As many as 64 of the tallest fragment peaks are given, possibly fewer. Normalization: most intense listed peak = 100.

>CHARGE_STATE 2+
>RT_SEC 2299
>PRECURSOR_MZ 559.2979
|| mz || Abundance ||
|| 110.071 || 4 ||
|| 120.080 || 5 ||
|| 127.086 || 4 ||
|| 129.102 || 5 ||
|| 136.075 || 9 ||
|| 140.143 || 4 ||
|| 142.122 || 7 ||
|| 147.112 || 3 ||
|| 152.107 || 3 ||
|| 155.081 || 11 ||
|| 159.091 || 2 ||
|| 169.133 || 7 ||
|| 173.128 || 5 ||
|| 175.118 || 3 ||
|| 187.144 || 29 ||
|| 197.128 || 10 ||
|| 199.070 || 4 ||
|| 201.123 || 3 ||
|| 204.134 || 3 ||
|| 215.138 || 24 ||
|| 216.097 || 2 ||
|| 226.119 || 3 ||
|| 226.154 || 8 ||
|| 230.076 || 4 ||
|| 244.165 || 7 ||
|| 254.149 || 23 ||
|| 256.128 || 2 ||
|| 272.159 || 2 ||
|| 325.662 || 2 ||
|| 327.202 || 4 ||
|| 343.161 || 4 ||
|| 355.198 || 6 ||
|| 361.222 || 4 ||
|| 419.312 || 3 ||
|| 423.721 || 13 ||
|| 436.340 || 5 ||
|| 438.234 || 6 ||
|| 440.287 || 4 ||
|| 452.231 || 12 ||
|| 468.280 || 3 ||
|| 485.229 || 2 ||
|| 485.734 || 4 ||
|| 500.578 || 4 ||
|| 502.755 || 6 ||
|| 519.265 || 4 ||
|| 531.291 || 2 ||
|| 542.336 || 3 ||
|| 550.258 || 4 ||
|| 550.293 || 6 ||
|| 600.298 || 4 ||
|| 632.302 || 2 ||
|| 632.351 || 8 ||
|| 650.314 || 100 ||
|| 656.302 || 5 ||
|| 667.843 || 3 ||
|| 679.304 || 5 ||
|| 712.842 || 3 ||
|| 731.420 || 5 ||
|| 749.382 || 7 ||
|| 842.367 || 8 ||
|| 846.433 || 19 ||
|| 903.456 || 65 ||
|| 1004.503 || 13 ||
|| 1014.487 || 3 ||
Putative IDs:
1. LTGPVPDSFGK [very high]
Mods: none
Calculated mass: 1116.5815 Da
Explained intensity: 72%
Bond coverage: 8 of 10
Residues the ladder does not order: P6-D7, S8-F9
Peak annotations: {"147.112": "y1", "204.134": "y2", "438.234": "y4", "650.314": "y6", "325.662": "y6++", "749.382": "y7", "846.433": "y8", "423.721": "y8++", "903.456": "y9", "452.231": "y9++", "1004.503": "y10", "502.755": "y10++", "215.138": "b2", "272.159": "b3", "468.280": "b5", "129.102": "y1-H2O", "632.302": "y6-H2O", "197.128": "b2-H2O", "254.149": "b3-H2O", "187.144": "a2", "244.165": "a3", "440.287": "a5", "550.293": "parent-H2O++", "127.086": "int(GP-CO)", "155.081": "int(GP)", "256.128": "int(TGP)", "355.198": "int(TGPV)", "120.080": "immonium F"}

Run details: Organism(s): Arabidopsis thaliana. Sample conditions: material: seedlings, MIK2-HA gel band; genotype: 35S::MIK2-HA overexpression; time: 2 weeks; medium: 1/2 MS plates; extract: anti-HA immunoprecipitation, in-gel trypsin digest. The enzyme used for digestion was trypsin. Recorded with HCD fragmentation (instrument: Orbitrap Fusion Lumos).